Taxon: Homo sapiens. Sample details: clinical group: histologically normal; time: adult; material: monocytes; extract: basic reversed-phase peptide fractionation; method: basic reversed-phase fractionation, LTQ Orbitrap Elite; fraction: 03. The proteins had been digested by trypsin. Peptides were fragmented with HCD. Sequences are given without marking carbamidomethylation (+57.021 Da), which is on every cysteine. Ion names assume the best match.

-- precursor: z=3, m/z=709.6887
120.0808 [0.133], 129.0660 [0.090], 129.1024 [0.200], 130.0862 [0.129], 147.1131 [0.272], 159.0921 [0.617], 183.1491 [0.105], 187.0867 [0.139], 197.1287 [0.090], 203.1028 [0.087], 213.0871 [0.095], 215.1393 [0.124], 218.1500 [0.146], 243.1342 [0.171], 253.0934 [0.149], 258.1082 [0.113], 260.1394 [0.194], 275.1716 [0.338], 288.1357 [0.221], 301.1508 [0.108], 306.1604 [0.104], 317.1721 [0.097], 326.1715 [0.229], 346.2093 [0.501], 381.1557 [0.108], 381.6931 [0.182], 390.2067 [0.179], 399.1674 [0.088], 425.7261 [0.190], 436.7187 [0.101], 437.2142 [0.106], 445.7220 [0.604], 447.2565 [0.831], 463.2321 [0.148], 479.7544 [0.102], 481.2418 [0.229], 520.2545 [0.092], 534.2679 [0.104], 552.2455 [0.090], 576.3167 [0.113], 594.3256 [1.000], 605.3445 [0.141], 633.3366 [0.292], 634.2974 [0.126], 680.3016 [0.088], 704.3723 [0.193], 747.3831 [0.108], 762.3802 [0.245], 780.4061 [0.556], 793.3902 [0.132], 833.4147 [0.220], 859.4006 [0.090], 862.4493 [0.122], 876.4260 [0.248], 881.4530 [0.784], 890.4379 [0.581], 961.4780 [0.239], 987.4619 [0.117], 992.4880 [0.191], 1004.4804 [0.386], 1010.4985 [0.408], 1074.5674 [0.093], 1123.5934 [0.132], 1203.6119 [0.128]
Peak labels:
m/z 120.0808: immonium F
m/z 129.0660: internal AG
m/z 129.1024: y1-H2O
m/z 130.0862: y1-NH3
m/z 147.1131: y1
m/z 159.0921: immonium W
m/z 215.1393: internal LE-CO
m/z 218.1500: y2
m/z 243.1342: internal LE
m/z 253.0934: internal DH
m/z 258.1082: internal EQ
m/z 260.1394: internal TW-CO
m/z 275.1716: y3
m/z 288.1357: internal TW
m/z 301.1508: internal TAGA
m/z 326.1715: internal PID
m/z 346.2093: y4
m/z 437.2142: internal HGLE
m/z 447.2565: y5
m/z 463.2321: internal PIDH
m/z 520.2545: internal PIDHG
m/z 576.3167: y6-H2O
m/z 594.3256: y6
m/z 633.3366: internal PIDHGL
m/z 634.2974: b6
m/z 747.3831: b7
m/z 780.4061: y7
m/z 876.4260: b8
m/z 881.4530: y8
m/z 987.4619: b9-NH3
m/z 992.4880: y9-H2O
m/z 1004.4804: b9
m/z 1010.4985: y9
Proposed peptide: [Carbamyl]-APIDHGLEQLETWFTAGAK
How sure: 0.99
Molecular formula: C96H143N25O30; Precursor mass error: +0.5 ppm; Protein: Signal transducer and activator of transcription 2 (STAT2, P52630); Position in protein: 249-267